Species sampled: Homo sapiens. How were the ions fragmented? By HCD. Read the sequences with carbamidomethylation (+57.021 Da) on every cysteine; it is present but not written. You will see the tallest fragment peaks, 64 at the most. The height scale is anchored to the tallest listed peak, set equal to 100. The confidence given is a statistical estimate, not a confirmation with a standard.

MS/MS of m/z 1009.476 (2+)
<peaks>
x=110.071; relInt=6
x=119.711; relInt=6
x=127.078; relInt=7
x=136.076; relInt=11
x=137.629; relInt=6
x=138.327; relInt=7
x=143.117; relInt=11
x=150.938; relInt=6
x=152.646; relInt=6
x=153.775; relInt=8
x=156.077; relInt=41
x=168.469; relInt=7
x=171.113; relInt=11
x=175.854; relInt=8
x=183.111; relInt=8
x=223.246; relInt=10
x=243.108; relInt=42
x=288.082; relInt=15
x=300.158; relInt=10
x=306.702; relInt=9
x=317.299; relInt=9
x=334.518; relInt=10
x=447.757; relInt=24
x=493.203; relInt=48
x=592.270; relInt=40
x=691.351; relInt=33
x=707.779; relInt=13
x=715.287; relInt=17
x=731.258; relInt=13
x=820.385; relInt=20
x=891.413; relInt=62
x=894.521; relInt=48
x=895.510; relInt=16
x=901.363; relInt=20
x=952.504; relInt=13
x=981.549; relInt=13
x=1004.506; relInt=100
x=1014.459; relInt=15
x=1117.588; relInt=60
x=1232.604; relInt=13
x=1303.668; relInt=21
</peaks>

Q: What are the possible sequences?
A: AVDGDEQWILAEVVSYSH (very strong, 99%)

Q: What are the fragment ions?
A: 156.077: y1 | 243.108: y2 | 493.203: y4 | 592.270: y5 | 691.351: y6 | 820.385: y7 | 891.413: y8 | 1004.506: y9 | 1117.588: y10 | 1303.668: y11 | 171.113: b2 | 715.287: b7 | 901.363: b8 | 1014.459: b9 | 143.117: a2 | 288.082: internal DGD | 110.071: imm. H | 136.076: imm. Y

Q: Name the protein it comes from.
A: SAGA-associated factor 29 (SGF29, Q96ES7), residues 168 to 185.

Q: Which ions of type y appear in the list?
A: y1, y2, y4, y5, y6, y7, y8, y9, y10 and y11.